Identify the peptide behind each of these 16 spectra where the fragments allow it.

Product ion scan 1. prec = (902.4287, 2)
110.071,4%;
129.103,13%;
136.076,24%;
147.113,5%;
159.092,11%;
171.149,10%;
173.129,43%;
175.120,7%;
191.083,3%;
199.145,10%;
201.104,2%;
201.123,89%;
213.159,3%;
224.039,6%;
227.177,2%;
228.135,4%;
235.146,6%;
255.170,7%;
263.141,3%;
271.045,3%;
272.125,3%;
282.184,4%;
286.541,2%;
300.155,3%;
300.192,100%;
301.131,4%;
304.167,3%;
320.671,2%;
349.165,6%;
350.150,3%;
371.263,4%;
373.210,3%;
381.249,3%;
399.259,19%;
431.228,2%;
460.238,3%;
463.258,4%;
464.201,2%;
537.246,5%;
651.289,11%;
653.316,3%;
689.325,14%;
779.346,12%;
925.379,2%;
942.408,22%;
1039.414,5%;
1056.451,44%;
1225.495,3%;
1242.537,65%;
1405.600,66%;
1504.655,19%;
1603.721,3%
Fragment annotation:
175.120  y1 +R
349.165  y2 +C[+71.0371]
537.246  y4 +ST
651.289  y5 +N
779.346  y6 +Q
942.408  y7 +Y
1056.451  y8 +N
1242.537  y9 +W
1405.600  y10 +Y
1504.655  y11 +V
1603.721  y12 +V
201.123  b2 +SI
300.192  b3 +V
399.259  b4 +V
925.379  y7-NH3
1039.414  y8-NH3
1225.495  y9-NH3
282.184  b3-H2O
381.249  b4-H2O
173.129  a2
371.263  a4
171.149  int(VV-CO)
199.145  int(VV)
213.159  int(IV)
235.146  int(VY-CO)
263.141  int(VY)
301.131  int(WN)
350.150  int(YW)
136.076  imm Y
159.092  imm W
Best hit: SIVVYWNYQNSTC[+71.0371]R
Probability correct: 90%
Protein's organism: Achromobacter lyticus

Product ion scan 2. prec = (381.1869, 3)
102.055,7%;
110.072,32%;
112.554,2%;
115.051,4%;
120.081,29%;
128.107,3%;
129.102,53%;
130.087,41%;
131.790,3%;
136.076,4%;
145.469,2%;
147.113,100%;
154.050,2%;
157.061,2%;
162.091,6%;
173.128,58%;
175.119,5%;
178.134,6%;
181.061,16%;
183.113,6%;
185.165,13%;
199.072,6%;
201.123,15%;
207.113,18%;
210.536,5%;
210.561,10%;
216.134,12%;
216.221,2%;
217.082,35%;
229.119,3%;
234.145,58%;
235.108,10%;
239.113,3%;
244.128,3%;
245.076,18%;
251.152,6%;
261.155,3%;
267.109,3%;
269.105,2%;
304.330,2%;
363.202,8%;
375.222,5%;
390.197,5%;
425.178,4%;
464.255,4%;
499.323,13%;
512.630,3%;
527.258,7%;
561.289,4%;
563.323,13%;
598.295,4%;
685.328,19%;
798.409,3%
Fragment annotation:
147.113  y1 +K
261.155  y3 +GG
390.197  y4 +E
527.258  y5 +H
598.295  y6 +A
685.328  y7 +S
798.409  y8 +L
245.076  b2 +DE
129.102  y1-H2O
130.087  y1-NH3
244.128  y3-NH3
217.082  a2
425.178  int(SAHE)
102.055  imm E
110.072  imm H
Best hit: DEVLSAHEGGK
Probability correct: 99%
Mods: none
Chemical formula: C47H76N14O19
Precursor error: -2.0 ppm
Bond coverage: 8 of 10
Protein's organism: Bacillus subtilis
Termini: one end was not made by the enzyme

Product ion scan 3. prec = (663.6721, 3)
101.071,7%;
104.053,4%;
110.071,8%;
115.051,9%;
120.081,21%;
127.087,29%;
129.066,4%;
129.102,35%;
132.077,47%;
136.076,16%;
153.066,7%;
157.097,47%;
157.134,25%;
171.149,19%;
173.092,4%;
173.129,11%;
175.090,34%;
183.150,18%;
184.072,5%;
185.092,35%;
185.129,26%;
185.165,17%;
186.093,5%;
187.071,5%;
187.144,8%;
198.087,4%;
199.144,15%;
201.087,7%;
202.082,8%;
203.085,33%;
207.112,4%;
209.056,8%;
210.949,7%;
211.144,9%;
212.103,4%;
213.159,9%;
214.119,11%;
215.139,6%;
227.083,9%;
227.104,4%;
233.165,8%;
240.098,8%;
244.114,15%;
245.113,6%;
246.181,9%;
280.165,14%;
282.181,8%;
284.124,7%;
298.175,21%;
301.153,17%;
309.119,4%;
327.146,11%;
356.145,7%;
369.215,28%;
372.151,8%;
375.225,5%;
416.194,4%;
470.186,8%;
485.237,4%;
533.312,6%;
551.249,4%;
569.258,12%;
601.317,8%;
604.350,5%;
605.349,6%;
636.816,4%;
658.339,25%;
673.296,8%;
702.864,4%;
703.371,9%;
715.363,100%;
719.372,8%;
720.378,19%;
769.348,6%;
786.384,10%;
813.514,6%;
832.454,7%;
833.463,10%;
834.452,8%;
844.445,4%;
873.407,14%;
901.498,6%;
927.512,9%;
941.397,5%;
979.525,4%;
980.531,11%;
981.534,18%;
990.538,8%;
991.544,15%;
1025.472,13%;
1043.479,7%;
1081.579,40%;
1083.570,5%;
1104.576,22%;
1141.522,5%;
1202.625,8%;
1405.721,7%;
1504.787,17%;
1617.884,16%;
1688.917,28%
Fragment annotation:
246.181  y2 +VK
375.225  y3 +E
601.317  y5 +PE
658.339  y6 +G
715.363  y7 +G
927.512  y9 +IV
1202.625  y12 +SST
203.085  b2 +AM
416.194  b4 +VN
673.296  b6 +EQ
786.384  b7 +L
873.407  b8 +S
129.102  y1-H2O
769.348  b7-NH3
1043.479  b10-H2O
175.090  a2
212.103  int(GGP)
214.119  int(VGG)
284.124  int(GPE)
356.145  int(PEE)
372.151  int(NEQ)
485.237  int(NEQL)
101.071  imm Q
104.053  imm M
Best hit: AMVNEQLSSTIVGGPEEVK picked at isotope +1
Probability correct: 99%
Mods: none
Chemical formula: C84H142N22O31S
Bond coverage: 11 of 18
Protein's organism: Bacillus subtilis

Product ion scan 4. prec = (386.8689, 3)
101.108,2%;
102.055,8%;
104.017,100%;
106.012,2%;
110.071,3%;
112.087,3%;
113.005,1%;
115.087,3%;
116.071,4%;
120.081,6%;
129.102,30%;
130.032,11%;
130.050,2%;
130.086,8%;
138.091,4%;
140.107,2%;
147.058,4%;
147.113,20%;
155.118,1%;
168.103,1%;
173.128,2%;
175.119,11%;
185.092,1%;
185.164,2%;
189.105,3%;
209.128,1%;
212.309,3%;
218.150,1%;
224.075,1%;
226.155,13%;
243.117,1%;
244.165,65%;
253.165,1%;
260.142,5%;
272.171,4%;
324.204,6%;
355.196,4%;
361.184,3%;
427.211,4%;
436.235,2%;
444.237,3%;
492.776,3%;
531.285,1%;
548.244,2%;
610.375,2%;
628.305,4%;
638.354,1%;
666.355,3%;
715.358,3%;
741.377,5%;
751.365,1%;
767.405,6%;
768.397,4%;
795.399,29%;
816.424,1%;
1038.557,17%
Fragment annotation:
147.113  y1 +K
244.165  y2 +P
715.358  y7
436.235  y8++ +R
492.776  y9++ +L
444.237  b3 +C[+71.0371]LR
129.102  y1-H2O
130.086  y1-NH3
226.155  y2-H2O
355.196  y3-H2O
427.211  b3-NH3
147.058  a1
260.142  a2
101.108  imm K
102.055  imm E
112.087  imm R-NH3
Best hit: C[+71.0371]LRPSGTEPK
Probability correct: 90%
Protein's organism: Bacillus subtilis

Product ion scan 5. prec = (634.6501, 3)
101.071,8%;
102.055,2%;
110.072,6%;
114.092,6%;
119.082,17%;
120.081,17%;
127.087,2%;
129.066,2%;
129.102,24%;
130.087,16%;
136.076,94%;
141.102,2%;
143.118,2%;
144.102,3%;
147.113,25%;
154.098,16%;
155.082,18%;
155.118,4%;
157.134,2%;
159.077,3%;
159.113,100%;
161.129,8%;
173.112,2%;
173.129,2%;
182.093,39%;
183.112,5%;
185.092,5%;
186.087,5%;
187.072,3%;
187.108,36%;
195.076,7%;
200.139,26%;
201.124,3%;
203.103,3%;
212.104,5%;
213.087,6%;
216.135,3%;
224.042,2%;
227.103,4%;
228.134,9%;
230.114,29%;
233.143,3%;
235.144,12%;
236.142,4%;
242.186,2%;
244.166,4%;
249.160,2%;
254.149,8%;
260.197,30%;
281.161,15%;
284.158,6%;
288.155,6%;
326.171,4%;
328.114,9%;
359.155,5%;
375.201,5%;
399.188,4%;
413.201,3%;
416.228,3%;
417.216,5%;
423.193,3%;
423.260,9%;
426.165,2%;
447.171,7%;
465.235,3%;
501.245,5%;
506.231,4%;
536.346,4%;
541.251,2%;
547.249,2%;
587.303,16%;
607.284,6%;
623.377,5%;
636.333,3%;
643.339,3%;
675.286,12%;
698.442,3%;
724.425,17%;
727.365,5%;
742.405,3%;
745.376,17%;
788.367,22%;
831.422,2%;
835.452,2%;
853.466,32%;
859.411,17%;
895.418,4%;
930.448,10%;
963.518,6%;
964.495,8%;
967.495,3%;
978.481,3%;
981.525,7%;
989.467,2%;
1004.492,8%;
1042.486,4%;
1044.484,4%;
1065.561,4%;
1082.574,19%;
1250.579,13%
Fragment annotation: no ion series assigned
Best hit: unknown

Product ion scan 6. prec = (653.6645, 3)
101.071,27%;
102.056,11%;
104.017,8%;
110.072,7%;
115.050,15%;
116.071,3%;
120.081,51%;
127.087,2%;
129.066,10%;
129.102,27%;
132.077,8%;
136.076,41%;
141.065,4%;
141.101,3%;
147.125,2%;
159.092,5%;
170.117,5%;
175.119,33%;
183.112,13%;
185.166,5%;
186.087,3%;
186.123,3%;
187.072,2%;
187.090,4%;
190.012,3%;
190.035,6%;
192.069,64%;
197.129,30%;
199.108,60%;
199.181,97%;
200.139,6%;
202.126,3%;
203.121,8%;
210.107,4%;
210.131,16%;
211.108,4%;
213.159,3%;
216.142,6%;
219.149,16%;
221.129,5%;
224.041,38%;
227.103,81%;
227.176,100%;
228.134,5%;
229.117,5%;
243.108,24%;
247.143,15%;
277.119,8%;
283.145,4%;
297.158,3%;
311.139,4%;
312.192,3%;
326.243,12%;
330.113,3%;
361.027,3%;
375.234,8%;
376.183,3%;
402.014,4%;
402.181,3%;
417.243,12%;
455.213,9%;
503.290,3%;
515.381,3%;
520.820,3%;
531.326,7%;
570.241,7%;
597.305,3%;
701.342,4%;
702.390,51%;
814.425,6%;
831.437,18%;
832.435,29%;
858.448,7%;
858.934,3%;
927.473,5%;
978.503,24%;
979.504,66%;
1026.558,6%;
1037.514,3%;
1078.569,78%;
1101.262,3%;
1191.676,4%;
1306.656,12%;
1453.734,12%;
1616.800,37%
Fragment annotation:
175.119  y1 +R
417.243  y3 +IE
597.305  y9++
1306.656  y10 +L
1453.734  y11 +F
1616.800  y12 +Y
858.448  y13++ +V
115.050  b2 +GG
243.108  b3 +Q
101.071  imm Q
102.056  imm E
120.081  imm F
136.076  imm Y
Best hit: GGQVYFLYNRVEDIER picked at isotope +1
Probability correct: 60%

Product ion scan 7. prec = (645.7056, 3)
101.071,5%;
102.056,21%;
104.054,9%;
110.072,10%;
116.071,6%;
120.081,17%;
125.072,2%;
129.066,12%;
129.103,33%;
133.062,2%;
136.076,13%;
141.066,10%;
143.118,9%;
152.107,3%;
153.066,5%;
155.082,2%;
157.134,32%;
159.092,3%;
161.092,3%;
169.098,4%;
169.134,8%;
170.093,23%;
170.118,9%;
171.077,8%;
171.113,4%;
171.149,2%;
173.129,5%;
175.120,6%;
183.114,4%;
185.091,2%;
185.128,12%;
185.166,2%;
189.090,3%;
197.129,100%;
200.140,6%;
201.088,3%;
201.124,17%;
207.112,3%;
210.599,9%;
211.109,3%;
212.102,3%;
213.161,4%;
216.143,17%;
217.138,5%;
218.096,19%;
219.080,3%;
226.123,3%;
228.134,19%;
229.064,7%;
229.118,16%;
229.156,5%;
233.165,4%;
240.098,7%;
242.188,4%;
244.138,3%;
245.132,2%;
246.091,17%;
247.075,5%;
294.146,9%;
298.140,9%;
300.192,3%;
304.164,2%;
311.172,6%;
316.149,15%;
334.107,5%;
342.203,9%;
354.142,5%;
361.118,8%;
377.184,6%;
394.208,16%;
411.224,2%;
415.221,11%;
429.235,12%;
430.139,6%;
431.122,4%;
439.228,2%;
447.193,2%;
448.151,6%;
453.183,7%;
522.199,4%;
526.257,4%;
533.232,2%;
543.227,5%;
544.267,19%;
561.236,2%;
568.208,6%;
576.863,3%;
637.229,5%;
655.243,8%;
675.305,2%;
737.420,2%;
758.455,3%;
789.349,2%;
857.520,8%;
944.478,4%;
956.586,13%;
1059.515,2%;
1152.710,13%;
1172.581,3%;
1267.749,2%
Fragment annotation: no ion series assigned
Best hit: none found

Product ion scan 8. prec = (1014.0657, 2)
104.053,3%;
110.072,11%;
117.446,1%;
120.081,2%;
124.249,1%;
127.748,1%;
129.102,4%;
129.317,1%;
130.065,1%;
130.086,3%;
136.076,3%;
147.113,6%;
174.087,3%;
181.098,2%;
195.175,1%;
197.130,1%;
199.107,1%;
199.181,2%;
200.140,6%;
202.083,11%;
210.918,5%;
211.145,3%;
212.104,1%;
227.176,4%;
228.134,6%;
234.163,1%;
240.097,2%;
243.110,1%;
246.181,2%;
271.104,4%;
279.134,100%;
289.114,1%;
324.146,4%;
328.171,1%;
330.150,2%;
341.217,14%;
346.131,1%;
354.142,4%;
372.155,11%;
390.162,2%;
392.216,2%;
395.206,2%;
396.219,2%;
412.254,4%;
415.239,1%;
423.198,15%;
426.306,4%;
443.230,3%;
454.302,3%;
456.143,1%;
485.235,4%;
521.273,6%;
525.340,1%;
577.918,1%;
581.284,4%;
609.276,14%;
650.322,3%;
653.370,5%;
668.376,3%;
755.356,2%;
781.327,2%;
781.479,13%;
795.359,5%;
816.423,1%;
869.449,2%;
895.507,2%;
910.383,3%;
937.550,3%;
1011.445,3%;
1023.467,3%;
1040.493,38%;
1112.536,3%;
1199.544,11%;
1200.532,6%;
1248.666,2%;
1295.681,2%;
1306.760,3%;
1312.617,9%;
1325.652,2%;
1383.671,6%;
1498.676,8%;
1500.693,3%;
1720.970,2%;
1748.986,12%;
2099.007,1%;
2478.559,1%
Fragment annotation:
279.134  y2 +PY
392.216  y3 +I
227.176  b2 +IL
341.217  b3 +N
454.302  b4 +I
525.340  b5 +A
1306.760  b13
1748.986  b17
816.423  y7-H2O
199.181  a2
426.306  a4
228.134  int(AGV)
330.150  int(PTM)
412.254  int(LNIA)
443.230  int(LPTM)
653.370  int(PLPTMI)
104.053  imm M
136.076  imm Y
Best hit: ILNIASEAGVKPLPTMIPY
Probability correct: 65%

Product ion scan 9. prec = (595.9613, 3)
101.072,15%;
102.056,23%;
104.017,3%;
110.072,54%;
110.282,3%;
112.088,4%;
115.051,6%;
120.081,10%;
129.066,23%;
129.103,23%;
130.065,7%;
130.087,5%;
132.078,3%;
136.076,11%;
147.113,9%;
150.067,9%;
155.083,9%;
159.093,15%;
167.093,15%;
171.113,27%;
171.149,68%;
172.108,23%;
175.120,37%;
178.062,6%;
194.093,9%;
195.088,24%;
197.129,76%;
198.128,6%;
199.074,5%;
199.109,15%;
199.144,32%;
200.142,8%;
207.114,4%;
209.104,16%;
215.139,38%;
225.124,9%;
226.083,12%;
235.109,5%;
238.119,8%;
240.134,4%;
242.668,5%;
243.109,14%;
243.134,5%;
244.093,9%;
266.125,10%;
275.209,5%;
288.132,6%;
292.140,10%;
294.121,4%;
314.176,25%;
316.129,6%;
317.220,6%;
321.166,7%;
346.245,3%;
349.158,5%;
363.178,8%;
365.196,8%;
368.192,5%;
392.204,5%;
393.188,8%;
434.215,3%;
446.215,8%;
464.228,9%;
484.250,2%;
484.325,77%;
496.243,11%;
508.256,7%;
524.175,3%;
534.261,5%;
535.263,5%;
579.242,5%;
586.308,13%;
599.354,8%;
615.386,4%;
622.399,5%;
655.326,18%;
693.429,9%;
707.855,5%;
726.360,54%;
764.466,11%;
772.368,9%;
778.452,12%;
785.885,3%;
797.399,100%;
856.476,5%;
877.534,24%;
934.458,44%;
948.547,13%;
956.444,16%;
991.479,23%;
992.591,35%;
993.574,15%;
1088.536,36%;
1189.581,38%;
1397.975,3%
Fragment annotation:
175.120  y1 +R
484.325  y4 +PLV
242.668  y4++
599.354  y5 +D
856.476  y7 +Q(deam)K
586.308  y9++ +WE
707.855  y11++ +NE
772.368  y12++ +E
243.134  b2 +EI
225.124  b2-H2O
102.056  a1
215.139  a2
112.088  imm R-NH3
159.093  imm W
Best hit: EIENEWEQ(deam)KDPLVR
Probability correct: 65%

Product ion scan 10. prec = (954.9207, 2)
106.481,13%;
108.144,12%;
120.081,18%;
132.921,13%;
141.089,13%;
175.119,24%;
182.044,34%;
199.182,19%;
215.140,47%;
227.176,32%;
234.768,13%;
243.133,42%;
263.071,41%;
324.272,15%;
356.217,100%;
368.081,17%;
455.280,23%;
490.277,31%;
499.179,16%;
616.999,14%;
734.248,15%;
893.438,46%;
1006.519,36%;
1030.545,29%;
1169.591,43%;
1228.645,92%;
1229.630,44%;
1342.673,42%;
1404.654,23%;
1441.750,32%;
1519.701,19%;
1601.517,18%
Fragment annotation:
175.119  y1 +R
893.438  y7
1006.519  y8 +I
1169.591  y9 +Y
263.071  b2 +DM(ox)
120.081  imm F
Best hit: DM(ox)QDSFYITE(me)ETLMR
Probability correct: 20%
Also possible: DM(ox)QDSFYITEE(me)TLMR (20%)
The peaks do not settle the modification site.

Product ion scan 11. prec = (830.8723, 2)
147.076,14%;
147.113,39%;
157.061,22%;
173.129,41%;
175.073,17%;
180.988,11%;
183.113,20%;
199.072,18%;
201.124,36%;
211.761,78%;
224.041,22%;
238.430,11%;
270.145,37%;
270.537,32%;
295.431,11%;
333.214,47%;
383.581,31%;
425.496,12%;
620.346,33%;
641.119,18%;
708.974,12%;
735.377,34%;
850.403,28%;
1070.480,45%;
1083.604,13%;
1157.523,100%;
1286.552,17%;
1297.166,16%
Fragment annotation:
147.113  y1 +K
333.214  y3 +SV
620.346  y5 +C[+71.0371]I
735.377  y6 +N[+0.9840]
850.403  y7 +D
1070.480  y9 +GY
1157.523  y10 +S
1286.552  y11 +E
201.124  b2 +IS
183.113  b2-H2O
270.145  b3-H2O
173.129  a2
147.076  int(SS-CO)
157.061  int(SS-H2O)
175.073  int(SS)
Best hit: ISSSESGYDN[+0.9840]C[+71.0371]ISVK
Probability correct: 90%
Protein's organism: Bacillus subtilis

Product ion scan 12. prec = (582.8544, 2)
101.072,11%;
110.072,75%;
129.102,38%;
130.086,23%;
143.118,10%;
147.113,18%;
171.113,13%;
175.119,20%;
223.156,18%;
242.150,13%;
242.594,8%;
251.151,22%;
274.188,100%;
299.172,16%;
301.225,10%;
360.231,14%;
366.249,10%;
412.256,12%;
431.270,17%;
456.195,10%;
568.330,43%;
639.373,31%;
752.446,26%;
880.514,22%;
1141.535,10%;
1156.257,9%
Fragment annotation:
147.113  y1 +K
360.231  y3 +GR
431.270  y4 +A
568.330  y5 +H
639.373  y6 +A
752.446  y7 +L
880.514  y8 +Q
171.113  b2 +IG
412.256  b4 +IQ
129.102  y1-H2O
130.086  y1-NH3
143.118  a2
242.150  int(IQ)
299.172  int(GIQ)
101.072  imm Q
110.072  imm H
Best hit: IGIQLAHAGRK picked at isotope +1
Probability correct: 99%
Mods: none
Chemical formula: C51H90N18O13
Bond coverage: 8 of 10
Protein's organism: Bacillus subtilis

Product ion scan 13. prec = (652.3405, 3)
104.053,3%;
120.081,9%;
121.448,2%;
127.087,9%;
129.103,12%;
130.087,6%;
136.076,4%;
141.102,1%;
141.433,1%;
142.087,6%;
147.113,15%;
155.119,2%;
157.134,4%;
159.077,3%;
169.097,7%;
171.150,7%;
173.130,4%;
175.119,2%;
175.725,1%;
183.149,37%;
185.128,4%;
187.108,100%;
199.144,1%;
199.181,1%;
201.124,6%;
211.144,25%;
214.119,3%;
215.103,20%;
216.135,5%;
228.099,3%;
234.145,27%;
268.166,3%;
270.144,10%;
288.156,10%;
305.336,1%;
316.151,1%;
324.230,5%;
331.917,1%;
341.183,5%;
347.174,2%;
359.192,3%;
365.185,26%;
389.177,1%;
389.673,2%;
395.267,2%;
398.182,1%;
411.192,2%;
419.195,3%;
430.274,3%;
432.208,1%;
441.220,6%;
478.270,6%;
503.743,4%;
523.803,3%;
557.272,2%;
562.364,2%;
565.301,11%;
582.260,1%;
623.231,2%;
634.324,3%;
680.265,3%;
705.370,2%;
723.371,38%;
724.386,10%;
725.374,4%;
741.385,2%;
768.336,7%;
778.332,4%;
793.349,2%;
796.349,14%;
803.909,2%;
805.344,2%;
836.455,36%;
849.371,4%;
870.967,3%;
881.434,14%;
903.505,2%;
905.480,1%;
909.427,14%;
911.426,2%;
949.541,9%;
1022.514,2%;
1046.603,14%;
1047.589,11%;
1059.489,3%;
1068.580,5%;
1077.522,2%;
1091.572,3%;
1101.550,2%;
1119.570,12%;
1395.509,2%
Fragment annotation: no ion series assigned
Best hit: none found

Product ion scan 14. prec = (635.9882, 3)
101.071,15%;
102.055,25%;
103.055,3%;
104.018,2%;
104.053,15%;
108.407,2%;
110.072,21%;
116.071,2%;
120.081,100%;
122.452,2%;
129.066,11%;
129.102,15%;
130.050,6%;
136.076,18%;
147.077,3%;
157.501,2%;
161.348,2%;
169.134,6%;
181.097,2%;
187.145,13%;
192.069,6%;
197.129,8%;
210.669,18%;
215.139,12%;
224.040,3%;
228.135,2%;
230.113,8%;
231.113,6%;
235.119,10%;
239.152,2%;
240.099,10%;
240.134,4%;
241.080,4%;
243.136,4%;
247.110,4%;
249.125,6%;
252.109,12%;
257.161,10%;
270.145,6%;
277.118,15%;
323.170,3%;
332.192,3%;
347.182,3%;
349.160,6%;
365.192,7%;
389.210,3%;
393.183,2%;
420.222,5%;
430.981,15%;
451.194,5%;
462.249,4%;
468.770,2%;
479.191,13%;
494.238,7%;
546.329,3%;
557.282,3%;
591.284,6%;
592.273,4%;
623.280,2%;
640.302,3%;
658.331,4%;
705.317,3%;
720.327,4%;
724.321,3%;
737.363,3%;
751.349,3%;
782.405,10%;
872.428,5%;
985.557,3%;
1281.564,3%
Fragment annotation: no ion series assigned
Best hit: no reliable match

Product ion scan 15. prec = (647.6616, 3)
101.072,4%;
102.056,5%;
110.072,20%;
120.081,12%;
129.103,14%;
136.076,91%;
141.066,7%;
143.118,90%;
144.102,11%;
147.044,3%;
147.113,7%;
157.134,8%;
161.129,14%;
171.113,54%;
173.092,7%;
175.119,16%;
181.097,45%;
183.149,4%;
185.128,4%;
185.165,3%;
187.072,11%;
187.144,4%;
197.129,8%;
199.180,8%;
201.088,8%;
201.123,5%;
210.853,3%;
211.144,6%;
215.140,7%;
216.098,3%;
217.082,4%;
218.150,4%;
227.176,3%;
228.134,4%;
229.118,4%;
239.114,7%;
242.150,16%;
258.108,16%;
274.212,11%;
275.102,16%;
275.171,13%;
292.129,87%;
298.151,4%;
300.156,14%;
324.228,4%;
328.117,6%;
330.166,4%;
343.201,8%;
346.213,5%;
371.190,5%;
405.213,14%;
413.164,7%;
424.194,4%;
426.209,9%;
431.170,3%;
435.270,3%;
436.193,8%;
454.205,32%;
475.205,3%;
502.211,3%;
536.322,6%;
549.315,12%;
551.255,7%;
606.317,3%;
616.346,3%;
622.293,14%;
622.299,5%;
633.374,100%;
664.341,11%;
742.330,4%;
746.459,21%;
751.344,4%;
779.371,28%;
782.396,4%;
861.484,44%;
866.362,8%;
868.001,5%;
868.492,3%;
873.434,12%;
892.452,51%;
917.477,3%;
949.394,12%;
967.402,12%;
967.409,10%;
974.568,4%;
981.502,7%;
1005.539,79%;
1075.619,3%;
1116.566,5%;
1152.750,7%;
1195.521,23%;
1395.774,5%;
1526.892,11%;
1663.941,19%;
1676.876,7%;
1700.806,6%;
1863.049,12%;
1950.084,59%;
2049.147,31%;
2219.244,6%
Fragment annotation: no ion series assigned
Best hit: unidentified

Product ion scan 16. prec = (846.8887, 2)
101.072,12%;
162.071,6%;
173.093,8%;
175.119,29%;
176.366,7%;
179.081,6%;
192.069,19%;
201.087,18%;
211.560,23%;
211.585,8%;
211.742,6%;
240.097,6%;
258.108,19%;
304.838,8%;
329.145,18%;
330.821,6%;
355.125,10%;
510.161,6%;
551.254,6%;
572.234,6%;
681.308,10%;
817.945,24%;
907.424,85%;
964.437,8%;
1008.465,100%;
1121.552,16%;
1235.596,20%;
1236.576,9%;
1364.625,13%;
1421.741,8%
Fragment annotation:
175.119  y1 +R
681.308  y5
907.424  y7 +PQ(deam)
1008.465  y8 +T
1121.552  y9 +I
1235.596  y10 +N
1364.625  y11 +E
201.087  b2 +AE
329.145  b3 +Q
572.234  b5 +EN
173.093  a2
240.097  int(EQ-H2O)
258.108  int(EQ)
101.072  imm Q
Best hit: AEQENITPQ(deam)EYVDR
Probability correct: 90%
Mods: deamidation on Q9
Chemical formula: C71H109N19O29
Precursor error: -0.6 ppm
Bond coverage: 8 of 13
Protein's organism: Bacillus subtilis

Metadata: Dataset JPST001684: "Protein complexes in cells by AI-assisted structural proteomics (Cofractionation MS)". Organism(s): Bacillus subtilis subsp. subtilis str. 168. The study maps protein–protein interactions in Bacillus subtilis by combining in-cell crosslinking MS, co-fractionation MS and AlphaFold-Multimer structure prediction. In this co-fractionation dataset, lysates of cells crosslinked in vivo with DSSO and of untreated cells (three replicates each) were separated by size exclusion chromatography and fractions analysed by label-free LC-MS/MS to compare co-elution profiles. Cleaved with trypsin. Analysis was carried out on Q Exactive.